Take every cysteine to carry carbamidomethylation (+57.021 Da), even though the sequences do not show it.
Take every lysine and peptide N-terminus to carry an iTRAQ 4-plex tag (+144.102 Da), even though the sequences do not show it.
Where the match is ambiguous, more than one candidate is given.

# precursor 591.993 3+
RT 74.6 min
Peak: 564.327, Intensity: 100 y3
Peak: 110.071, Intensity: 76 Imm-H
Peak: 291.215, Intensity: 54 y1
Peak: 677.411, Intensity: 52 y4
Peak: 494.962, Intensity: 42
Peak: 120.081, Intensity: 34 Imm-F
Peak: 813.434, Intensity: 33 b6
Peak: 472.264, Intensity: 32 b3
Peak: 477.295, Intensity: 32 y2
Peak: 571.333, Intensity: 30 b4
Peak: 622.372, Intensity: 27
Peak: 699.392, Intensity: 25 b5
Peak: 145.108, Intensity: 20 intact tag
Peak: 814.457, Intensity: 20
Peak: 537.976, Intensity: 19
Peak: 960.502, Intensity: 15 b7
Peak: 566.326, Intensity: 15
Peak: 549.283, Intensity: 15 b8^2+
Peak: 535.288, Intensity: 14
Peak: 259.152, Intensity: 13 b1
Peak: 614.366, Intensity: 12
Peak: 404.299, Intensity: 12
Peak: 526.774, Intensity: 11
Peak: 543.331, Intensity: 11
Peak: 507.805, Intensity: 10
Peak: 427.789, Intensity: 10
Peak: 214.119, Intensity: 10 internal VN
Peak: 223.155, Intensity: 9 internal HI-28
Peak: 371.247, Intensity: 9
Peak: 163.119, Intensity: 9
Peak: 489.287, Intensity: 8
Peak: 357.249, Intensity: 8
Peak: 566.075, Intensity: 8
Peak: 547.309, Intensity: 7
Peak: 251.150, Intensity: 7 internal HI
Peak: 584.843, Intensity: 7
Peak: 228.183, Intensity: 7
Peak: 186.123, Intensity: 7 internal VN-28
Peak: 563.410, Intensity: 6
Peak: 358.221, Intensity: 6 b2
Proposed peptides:
1. NVNVQNFHISWK (0.99)
Intensity explained: 68%; Bonds covered: 11 of 11; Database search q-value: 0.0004; Taxon: Homo sapiens; Precursor neutral mass: 1772.957 Da

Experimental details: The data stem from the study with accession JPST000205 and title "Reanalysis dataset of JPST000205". Source species: Homo sapiens. The sample: strain: HCT116; material: cells; health: colorectal cancer; itraq mix: metastatic clone (116, 117) vs non-metastatic parent clone (114, 115). enzyme=trypsin. Spectra from LTQ Orbitrap Velos.